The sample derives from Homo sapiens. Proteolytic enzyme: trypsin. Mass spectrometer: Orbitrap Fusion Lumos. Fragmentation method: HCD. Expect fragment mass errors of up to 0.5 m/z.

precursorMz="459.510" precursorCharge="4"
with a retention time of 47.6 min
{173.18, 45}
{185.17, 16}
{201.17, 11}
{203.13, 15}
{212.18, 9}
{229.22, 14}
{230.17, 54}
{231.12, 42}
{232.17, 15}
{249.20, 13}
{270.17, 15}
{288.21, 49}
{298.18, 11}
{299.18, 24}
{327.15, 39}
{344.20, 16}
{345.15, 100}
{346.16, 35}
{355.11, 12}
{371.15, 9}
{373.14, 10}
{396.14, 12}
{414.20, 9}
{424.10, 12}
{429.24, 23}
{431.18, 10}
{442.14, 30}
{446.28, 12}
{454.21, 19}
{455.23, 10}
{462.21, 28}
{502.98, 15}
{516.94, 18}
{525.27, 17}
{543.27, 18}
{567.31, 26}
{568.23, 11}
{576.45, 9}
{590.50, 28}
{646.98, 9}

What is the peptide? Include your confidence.
ARPELLQSHFIPTIGR
Posterior probability: 90%
Could also be: none found

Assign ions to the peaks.
173.18,y3 2+
327.15,y3-H2O
345.15,y3
429.24,y4-NH3
446.28,y4
454.21,b4
516.94,b9 2+
525.27,y5-H2O
543.27,y5
567.31,b5
568.23,b5 13C
590.50,b10 2+
646.98,b11 2+

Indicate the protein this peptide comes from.
Ryanodine receptor 1 (RYR1, P21817), residues 3349 to 3364.

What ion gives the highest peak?
Identity of m/z 345.15: y3 - the last 3 residues (IGR), charge 1+.

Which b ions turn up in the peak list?
b4, b5, b9, b10 and b11.

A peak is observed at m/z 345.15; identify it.
The identity of the m/z 345.15 peak is y3: the last 3 residues (IGR), charge 1+.